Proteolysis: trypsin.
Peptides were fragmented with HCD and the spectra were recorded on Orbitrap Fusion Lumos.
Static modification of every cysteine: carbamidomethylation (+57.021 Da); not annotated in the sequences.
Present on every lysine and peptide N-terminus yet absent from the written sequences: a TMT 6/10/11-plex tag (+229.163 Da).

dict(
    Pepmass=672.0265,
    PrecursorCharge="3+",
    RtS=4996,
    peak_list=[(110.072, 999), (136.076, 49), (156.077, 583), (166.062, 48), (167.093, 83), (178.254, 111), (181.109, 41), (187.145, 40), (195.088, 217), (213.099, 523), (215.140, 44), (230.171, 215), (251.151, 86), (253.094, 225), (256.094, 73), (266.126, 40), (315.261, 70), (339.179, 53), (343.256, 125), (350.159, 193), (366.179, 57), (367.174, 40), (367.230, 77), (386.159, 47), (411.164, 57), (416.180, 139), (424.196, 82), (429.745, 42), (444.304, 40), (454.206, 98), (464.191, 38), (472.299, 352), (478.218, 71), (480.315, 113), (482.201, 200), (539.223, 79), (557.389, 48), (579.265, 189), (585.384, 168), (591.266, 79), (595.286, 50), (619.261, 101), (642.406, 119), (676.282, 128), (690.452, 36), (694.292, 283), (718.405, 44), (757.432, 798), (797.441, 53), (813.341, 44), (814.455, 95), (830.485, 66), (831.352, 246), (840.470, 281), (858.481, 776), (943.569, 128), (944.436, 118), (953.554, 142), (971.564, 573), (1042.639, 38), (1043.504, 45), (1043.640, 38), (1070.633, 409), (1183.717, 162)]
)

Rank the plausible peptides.
IEIGDTLVIHDTGAHGH, 99%

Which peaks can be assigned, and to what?
y1+	156.077
y2+	213.099
y3+	350.159
y5+	478.218
y6+	579.265
y7+	694.292
y8+	831.352
y8++	416.180
y9+	944.436
y10+	1043.504
b1+	343.256
b2+	472.299
b3+	585.384
b4+	642.406
b5+	757.432
b6+	858.481
b7+	971.564
b8+	1070.633
b9+	1183.717
b11++	718.405
b13++	797.441
y2-H2O+	195.088
y7-H2O+	676.282
y8-H2O+	813.341
b6-H2O+	840.470
b7-H2O+	953.554
a1+	315.261
a2+	444.304
a3+	557.389
a6+	830.485
a7+	943.569
a8+	1042.639
int TL-CO	187.145
int TL	215.140
int IH	251.151
int HD	253.094
int GAH	266.126
int IHD	366.179
int TGAH	367.174
int HDTG	411.164
H immonium	110.072
cleaved tag	230.171
a8+ 13C	1043.640